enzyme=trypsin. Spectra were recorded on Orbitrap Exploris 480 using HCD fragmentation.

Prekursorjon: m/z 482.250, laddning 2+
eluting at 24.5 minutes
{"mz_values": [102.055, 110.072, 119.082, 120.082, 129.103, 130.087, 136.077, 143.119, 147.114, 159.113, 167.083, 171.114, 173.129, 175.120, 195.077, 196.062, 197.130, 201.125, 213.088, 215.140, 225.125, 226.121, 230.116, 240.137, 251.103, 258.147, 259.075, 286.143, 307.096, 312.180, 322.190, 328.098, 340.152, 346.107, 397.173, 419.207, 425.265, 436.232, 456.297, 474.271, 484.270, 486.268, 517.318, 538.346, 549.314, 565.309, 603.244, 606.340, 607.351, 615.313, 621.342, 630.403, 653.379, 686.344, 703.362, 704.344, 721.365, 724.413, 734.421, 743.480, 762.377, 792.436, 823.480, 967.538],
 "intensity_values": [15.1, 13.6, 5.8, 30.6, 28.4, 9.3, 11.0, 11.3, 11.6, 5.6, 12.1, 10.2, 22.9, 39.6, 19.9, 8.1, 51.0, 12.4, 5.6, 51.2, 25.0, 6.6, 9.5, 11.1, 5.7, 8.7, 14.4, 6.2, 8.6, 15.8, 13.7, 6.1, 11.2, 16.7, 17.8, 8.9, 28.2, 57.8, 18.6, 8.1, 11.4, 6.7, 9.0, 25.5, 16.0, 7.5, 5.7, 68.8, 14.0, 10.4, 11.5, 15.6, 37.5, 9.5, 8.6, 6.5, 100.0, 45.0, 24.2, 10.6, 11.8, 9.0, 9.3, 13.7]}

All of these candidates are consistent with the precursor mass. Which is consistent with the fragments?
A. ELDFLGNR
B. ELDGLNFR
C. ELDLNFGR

ELDGLNFR, labeled B.

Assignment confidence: 99%
Peak assignments:
ion	m/z
a(1)	102.06
imm F	120.08
internal-GL-CO	143.12
internal-GL	171.11
y(1)	175.12
a(2)	215.14
b(2)-H2O	225.13
internal-LDG	286.14
y(2)	322.19
b(3)-H2O	340.15
b(4)-H2O	397.17
y(3)-NH3	419.21
y(3)	436.23
y(4)	549.31
y(5)	606.34
y(6)-H2O	703.36
y(6)-NH3	704.34
y(6)	721.37